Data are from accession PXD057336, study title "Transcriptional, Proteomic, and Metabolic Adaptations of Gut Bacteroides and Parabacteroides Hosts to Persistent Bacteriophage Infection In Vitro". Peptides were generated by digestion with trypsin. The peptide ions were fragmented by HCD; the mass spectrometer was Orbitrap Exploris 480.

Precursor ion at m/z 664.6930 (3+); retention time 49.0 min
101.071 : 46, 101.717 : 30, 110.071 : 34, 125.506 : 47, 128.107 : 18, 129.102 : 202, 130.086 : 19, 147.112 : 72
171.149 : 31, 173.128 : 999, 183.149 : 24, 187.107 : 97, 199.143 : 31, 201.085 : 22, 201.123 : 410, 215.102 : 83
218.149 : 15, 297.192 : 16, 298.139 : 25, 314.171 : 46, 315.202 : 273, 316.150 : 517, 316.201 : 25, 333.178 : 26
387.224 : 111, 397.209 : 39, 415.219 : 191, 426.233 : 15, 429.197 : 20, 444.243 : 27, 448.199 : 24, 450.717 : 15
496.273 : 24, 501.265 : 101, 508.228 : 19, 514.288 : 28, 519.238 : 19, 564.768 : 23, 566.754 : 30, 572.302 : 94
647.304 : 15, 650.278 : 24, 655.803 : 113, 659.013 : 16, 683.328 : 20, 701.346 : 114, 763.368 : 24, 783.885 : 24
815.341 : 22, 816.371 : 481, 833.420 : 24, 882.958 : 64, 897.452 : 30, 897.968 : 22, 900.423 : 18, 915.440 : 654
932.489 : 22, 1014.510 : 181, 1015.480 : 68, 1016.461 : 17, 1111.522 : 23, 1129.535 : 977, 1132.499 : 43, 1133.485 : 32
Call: KVVVLLAHPNMENSQANK
Match confidence: 0.90
Alternatives: none
Modifications: none
Chemical formula: C86H146N26O26S
Precursor mass error: -2.5 ppm
Matched intensity: 9%
Backbone bonds with an ion: 6 of 17
Assigned peaks:
101.071: imm(Q)
110.071: imm(H)
129.102: y1-H2O
130.086: y1-NH3
147.112: y1
566.754: y10(2+)
659.013: prec-NH3(3+)
783.885: y14(2+)
833.420: y15(2+)
882.958: y16(2+)
932.489: y17(2+)
1132.499: y10
Probably co-isolated: TVDVVDEAGEPAK (2+), giving b2 201.123, y2 218.149, y3 315.202, b3 316.150, b4 415.219, y4 444.243, y5 501.265, b5 514.288, y6 572.302, y7 701.346, y8 816.371, y9 915.440, y10 1014.510, y11 1129.535